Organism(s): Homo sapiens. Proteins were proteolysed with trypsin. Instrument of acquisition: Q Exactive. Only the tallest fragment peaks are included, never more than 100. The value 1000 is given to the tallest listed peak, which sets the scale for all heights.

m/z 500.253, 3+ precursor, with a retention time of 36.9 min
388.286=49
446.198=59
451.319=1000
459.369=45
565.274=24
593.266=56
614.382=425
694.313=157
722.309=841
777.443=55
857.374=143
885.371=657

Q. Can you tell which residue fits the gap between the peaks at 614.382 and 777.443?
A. The spacing of 163.061 matches tyrosine (Y), whose residue mass is 163.063.

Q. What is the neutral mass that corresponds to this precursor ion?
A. 1497.737 Da, which is the difference m/z − 1.00728 multiplied by 3.

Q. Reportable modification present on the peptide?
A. Yes, the peptide carries a TMTpro tag on K9.

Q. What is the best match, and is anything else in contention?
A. SSRDFEYYK(+304.21) (confident)

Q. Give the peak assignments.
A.
ion	m/z
y1	451.319
b6	722.309
b7	885.371
y2	614.382
a6	694.313
a7	857.374
b4	446.198
b5	593.266
y3	777.443
a5	565.274

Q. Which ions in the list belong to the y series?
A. y1, y2 and y3.

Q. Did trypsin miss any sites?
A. 1, on the C-terminal side of R3.

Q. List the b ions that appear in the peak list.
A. b4, b5, b6 and b7.

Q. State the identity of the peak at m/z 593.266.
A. m/z 593.266: b5, the first 5 residues (SSRDF), charge 1+.